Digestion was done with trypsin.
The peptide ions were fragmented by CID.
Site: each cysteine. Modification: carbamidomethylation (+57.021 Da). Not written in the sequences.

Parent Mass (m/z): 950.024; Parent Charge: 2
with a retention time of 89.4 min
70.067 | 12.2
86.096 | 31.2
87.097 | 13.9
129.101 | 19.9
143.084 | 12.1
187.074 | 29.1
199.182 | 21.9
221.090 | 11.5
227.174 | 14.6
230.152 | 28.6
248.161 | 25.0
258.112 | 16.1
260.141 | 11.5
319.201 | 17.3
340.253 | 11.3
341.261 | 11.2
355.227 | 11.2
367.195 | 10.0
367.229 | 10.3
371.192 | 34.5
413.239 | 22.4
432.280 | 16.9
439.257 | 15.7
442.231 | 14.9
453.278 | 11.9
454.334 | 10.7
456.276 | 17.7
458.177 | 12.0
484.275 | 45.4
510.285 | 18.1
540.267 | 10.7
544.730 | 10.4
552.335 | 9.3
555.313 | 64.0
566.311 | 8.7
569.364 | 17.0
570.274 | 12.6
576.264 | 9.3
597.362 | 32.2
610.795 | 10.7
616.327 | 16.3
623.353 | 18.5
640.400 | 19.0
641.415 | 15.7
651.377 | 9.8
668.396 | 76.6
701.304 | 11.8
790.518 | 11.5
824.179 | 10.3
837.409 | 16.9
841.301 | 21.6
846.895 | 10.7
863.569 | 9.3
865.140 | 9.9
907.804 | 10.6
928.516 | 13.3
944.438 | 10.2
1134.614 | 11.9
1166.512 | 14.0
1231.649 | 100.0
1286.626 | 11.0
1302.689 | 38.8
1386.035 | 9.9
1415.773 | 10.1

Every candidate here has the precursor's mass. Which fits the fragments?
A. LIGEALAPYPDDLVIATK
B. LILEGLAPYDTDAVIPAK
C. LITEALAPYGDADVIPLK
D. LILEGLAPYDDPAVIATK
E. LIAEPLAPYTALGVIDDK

Candidate A.

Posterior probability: 0.99
Identified fragments: 1231.649: y11, 668.396: b7, 484.275: b5, 1302.689: y12, 371.192: IGEA internal, 597.362: b6, 86.096: imm. L/I, 230.152: y2-18, 248.161: y2, 413.239: b4, 199.182: a2, 129.101: y1-18, 640.400: a7, 319.201: y3, 569.364: a6, 432.280: y4, 616.327: y11^2, 227.174: b2, 928.516: b9, 70.067: imm. P, 1134.614: y10, 540.267: PDDLV internal, 1415.773: y13